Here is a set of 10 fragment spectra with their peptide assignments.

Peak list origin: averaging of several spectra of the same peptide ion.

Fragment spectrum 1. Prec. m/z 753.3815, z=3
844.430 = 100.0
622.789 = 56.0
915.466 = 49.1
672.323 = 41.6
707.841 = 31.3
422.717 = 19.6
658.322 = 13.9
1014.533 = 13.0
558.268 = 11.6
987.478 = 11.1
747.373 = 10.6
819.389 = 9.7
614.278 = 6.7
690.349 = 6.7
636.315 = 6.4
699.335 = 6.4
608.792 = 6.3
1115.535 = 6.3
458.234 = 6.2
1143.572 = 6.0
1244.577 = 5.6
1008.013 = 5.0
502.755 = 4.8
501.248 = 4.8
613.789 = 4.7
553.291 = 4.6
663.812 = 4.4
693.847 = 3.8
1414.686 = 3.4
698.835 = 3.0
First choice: AGDPVLHEPAQEVAPGDVLSEK
Confidence in the match: fairly high
Alternatives: none
Annotation: y7 747.373, y8 844.430, y8++ 422.717, y9 915.466, y9++ 458.234, y10 1014.533, y11 1143.572, y12++ 636.315, y19++ 1008.013, b6 553.291, b7 690.349, b8 819.389, b10 987.478, b11 1115.535, b11++ 558.268, b12 1244.577, b12++ 622.789, b13++ 672.323, b14 1414.686, b14++ 707.841, b12-H2O++ 613.789, b12-NH3++ 614.278, b13-NH3++ 663.812, b14-H2O++ 698.835, b14-NH3++ 699.335

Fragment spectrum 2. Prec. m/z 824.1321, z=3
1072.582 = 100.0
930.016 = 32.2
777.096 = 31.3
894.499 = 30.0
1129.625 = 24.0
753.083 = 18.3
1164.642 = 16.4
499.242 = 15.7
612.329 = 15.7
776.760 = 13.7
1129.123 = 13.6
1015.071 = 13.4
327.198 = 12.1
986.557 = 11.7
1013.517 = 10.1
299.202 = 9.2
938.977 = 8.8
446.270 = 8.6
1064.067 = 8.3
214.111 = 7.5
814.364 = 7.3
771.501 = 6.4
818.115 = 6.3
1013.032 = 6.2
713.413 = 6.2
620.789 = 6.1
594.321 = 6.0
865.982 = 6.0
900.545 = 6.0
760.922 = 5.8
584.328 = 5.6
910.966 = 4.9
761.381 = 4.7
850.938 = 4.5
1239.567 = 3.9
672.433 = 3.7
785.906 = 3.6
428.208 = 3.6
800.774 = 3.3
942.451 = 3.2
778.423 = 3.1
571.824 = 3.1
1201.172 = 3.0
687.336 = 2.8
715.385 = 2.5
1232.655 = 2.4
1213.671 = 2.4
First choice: AAALN(+0.98)GLAGPLHGLANQEVLLWIK
Confidence in the match: high
Alternatives: none
Annotation: y3 446.270, y5 672.433, y6 771.501, y7 900.545, y9++ 571.824, y10 1213.671, y13++ 760.922, y15++ 865.982, y16++ 894.499, y17++ 930.016, y18++ 986.557, y19++ 1015.071, y20++ 1072.582, y21++ 1129.123, y21+++ 753.083, y22++ 1164.642, y22+++ 776.760, b4 327.198, b6 499.242, b7 612.329, b17++ 785.906, y20-NH3++ 1064.067, b7-H2O 594.321, a4 299.202, a7 584.328, precursor-H2O+++ 818.115, y22+++ 13C 777.096, y21++ 13C 1129.625

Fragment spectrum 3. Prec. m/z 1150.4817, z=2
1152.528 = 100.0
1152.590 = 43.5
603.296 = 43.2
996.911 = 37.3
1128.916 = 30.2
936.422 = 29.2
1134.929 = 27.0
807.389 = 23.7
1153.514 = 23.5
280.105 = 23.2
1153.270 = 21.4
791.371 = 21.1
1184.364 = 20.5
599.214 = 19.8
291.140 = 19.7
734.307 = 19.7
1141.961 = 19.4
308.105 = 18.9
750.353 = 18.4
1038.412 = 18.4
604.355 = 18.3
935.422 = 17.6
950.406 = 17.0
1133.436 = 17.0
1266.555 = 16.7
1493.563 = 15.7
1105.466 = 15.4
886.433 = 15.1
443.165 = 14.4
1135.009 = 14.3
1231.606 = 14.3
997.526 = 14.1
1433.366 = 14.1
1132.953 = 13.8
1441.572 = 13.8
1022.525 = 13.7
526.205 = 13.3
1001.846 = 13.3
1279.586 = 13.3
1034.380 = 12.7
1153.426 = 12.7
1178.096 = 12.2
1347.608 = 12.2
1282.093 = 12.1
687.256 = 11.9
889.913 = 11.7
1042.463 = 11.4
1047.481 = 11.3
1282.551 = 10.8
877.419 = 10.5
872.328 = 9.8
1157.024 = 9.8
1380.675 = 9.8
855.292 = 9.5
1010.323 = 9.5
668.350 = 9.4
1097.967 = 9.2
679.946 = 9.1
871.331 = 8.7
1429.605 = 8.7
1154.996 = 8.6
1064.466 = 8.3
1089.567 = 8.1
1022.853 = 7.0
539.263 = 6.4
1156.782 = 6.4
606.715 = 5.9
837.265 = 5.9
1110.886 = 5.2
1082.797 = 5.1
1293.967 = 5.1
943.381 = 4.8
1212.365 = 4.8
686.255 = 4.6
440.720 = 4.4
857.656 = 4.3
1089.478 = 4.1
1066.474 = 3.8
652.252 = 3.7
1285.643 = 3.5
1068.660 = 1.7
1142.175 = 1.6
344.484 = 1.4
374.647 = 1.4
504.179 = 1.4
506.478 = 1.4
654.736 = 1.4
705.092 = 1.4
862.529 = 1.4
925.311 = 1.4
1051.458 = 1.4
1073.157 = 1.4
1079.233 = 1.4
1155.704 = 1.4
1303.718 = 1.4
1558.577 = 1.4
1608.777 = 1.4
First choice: C(+57.02)FYQSGQYNSEEGFAELDR
Confidence in the match: high
Alternatives: none
Annotation: y5 603.296, y6 750.353, y7 807.389, y8 936.422, y10 1152.528, y11 1266.555, y12 1429.605, y17++ 996.911, b2 308.105, b4 599.214, b5 686.255, b7 871.331, b8 1034.380, b12 1493.563, y9-H2O 1047.481, a2 280.105, a3 443.165, precursor-NH3++ 1141.961

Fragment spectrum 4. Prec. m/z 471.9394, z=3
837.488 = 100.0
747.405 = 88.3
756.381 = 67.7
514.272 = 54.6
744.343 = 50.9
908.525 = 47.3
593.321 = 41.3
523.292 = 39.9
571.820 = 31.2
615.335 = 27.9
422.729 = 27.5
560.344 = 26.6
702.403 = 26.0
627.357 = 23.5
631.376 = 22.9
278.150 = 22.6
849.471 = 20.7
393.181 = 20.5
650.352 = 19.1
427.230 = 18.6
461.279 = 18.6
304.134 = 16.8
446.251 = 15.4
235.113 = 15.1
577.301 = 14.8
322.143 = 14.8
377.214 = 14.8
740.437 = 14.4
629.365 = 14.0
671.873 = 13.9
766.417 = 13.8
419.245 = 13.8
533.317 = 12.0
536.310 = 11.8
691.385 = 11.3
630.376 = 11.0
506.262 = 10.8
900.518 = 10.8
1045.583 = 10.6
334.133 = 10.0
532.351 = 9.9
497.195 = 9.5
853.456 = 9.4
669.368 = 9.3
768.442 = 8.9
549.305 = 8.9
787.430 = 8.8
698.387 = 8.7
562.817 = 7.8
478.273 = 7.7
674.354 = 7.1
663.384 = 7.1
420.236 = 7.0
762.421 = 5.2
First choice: ALSPHAPLIHVMK
Confidence in the match: high
Alternatives: none
Annotation: y2 278.150, y3 377.214, y4 514.272, y5 627.357, y6 740.437, y7 837.488, y7++ 419.245, y8 908.525, y9 1045.583, y9++ 523.292, y10++ 571.820, y11++ 615.335, y12++ 671.873, b5 506.262, b6 577.301, b7 674.354, b8 787.430, b9 900.518, y8-NH3++ 446.251, a5 478.273, a6 549.305, int. PH 235.113, int. SPH-H2O 304.134, int. SPH 322.143, int. SPHA 393.181, int. PLIH 461.279, int. PLIHV 560.344, int. PHAPLI 629.365, int. PLIHVM 691.385, int. PHAPLI 13C 630.376

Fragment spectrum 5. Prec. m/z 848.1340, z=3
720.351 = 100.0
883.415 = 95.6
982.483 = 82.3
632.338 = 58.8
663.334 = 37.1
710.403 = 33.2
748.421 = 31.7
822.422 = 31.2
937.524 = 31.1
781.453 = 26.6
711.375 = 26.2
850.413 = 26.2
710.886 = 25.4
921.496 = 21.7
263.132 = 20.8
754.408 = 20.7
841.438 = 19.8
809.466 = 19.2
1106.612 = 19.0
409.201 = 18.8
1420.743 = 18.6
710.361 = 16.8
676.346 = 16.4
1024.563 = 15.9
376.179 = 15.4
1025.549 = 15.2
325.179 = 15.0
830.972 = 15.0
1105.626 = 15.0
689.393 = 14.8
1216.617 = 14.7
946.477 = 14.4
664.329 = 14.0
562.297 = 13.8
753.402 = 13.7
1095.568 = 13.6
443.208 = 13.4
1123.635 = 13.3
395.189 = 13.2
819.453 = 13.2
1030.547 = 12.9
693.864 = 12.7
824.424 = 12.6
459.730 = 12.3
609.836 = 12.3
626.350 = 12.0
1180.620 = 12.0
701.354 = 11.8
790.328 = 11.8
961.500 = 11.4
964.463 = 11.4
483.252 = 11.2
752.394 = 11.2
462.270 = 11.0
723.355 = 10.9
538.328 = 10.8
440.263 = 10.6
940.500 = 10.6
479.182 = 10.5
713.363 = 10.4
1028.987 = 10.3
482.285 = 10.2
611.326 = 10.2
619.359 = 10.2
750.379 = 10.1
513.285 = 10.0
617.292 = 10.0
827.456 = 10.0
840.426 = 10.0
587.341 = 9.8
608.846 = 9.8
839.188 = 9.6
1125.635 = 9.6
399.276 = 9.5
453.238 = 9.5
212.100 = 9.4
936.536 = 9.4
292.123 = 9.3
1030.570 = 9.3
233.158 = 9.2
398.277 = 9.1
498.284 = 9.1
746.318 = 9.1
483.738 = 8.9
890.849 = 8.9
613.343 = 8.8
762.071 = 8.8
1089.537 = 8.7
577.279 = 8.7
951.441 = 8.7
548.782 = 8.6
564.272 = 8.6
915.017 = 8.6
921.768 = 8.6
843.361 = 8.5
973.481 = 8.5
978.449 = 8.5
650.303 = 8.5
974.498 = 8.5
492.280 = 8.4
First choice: AIPIDTVVQSVPNLIVYGTSVSNR
Confidence in the match: high
Alternatives: none
Annotation: y3 376.179, y5 562.297, y6 663.334, y7 720.351, y8 883.415, y9 982.483, y10 1095.568, y13++ 710.361, y21+++ 754.408, b6 611.326, b7 710.403, b8 809.466, b9 937.524, b10 1024.563, b11 1123.635, y9-H2O 964.463, y13-H2O++ 701.354, b5-H2O 492.280, b11-H2O 1105.626, b11-NH3 1106.612, int. PNL 325.179, y6 13C 664.329, b10 13C 1025.549

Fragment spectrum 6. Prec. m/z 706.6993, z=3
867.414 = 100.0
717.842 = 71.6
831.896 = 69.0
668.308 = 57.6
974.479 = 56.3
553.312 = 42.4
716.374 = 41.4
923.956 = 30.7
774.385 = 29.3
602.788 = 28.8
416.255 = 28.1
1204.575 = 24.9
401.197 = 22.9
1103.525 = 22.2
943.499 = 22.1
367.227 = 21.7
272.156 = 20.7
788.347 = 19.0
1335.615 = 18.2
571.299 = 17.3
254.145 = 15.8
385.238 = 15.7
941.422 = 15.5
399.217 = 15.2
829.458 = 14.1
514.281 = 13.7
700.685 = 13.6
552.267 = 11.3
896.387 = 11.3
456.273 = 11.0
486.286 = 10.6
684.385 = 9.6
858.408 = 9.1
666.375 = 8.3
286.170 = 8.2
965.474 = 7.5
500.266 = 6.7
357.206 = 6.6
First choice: AVTLADIVMTC(+57.02)NLYHGIAR
Confidence in the match: high
Alternatives: none
Annotation: y4 416.255, y5 553.312, y6 716.374, y7 829.458, y8 943.499, y9 1103.525, y9++ 552.267, y10 1204.575, y10++ 602.788, y11 1335.615, y11++ 668.308, y12++ 717.842, y13++ 774.385, y14++ 831.896, y15++ 867.414, y16++ 923.956, y17++ 974.479, b3 272.156, b4 385.238, b5 456.273, b6 571.299, b7 684.385, y15-H2O++ 858.408, y17-H2O++ 965.474, b3-H2O 254.145, b4-H2O 367.227, b7-H2O 666.375, precursor-H2O+++ 700.685, int. TLA 286.170, int. ADIV 399.217, int. TLAD 401.197

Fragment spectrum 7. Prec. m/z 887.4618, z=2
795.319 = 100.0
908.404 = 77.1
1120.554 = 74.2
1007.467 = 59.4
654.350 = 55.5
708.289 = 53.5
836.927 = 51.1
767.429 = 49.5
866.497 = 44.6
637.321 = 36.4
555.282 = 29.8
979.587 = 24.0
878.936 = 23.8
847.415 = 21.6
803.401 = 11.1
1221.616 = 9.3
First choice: AVAANQVLVISGETGC(+57.02)GK
Confidence in the match: fairly high
Alternatives: none
Annotation: y7 708.289, y8 795.319, y9 908.404, y10 1007.467, y11 1120.554, b6 555.282, b7 654.350, b8 767.429, b9 866.497, b10 979.587, b7-NH3 637.321, precursor-NH3++ 878.936

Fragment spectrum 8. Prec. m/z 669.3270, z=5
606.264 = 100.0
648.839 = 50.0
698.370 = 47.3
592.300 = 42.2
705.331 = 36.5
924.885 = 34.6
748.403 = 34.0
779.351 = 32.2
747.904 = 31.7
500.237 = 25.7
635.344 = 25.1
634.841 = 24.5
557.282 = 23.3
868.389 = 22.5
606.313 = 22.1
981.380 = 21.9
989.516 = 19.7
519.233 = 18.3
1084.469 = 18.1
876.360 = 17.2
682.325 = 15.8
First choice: ALMAAHSPPLHGLVVPSEDAHQSEYVSEQDK
Confidence in the match: fairly high
Alternatives: none
Annotation: y4 519.233, y5 606.264, y6 705.331, y7 868.389, y9 1084.469, y15++ 876.360, y16++ 924.885, b7 682.325, b10 989.516, b12++ 592.300, b13++ 648.839, b14++ 698.370, b15++ 747.904, b15++ 13C 748.403

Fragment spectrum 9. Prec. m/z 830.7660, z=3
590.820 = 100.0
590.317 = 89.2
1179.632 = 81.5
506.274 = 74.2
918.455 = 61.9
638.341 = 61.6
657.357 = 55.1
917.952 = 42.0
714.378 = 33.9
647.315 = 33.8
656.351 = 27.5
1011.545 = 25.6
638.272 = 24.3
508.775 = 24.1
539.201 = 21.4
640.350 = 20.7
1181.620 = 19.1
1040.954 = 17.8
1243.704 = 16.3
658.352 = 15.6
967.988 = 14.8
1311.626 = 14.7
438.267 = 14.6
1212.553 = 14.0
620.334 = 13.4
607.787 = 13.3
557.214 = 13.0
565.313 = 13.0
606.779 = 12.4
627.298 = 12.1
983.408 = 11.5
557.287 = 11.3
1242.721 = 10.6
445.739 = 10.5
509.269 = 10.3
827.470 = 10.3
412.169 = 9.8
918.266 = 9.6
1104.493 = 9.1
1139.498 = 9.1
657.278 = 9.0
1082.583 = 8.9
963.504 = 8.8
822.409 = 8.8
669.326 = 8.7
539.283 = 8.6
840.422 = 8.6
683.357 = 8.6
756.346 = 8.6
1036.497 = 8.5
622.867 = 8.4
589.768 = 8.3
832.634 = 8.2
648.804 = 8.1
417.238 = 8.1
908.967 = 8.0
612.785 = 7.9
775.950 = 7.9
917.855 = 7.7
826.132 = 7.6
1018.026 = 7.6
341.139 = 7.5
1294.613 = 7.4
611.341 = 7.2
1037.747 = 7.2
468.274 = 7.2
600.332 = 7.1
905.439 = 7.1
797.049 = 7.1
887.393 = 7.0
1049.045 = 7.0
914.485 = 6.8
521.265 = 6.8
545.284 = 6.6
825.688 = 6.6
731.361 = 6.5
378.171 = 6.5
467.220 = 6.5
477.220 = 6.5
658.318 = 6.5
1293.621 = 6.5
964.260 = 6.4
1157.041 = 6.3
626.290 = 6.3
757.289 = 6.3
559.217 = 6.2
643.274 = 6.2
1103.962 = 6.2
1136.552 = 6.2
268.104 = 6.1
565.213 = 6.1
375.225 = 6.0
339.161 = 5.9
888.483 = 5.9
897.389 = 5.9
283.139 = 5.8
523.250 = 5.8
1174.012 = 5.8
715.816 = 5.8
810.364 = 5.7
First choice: ASTPTVVPENDTVPAPSLGPNASLR
Confidence in the match: fairly high
Alternatives: none
Annotation: y3 375.225, y6 657.357, y7 714.378, y8 827.470, y9 914.485, y10 1011.545, y10++ 506.274, y11 1082.583, y12 1179.632, y12++ 590.317, y18++ 917.952, b6 557.287, b7 656.351, b12 1212.553, b13 1311.626, b4-H2O 339.161, b6-H2O 539.283, b7-H2O 638.341, b13-H2O 1293.621, b13-NH3 1294.613, int. PNA 283.139, int. PEN 341.139, int. PENDT 557.214, y12++ 13C 590.820, y6 13C 658.352, y18++ 13C 918.455

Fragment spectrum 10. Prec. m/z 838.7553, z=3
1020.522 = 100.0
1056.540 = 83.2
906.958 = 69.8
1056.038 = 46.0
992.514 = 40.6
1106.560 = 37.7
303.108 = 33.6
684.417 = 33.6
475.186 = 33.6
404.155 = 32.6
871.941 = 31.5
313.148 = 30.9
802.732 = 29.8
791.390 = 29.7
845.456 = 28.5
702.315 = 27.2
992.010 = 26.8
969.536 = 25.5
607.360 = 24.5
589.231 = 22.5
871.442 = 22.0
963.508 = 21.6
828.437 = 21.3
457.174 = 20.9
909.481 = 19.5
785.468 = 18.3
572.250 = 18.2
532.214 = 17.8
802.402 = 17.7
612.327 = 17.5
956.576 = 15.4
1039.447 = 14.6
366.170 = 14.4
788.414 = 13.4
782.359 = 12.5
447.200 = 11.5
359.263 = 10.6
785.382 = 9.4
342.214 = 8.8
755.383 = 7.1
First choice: AAC(+57.02)TAGGIASC(+57.02)GLTHMAVTPLDLVK
Confidence in the match: fairly high
Alternatives: none
Annotation: y3 359.263, y6 684.417, y7 785.468, y16++ 871.442, y17++ 906.958, y18++ 963.508, y19++ 992.010, y20++ 1020.522, y21++ 1056.038, y22++ 1106.560, y23+++ 791.390, b3 303.108, b4 404.155, b5 475.186, b6 532.214, b7 589.231, b8 702.315, b5-H2O 457.174, a5 447.200, y16++ 13C 871.941, y19++ 13C 992.514, y21++ 13C 1056.540

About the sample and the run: The sample was sourced from Zea mays. Fragmentation type: CID.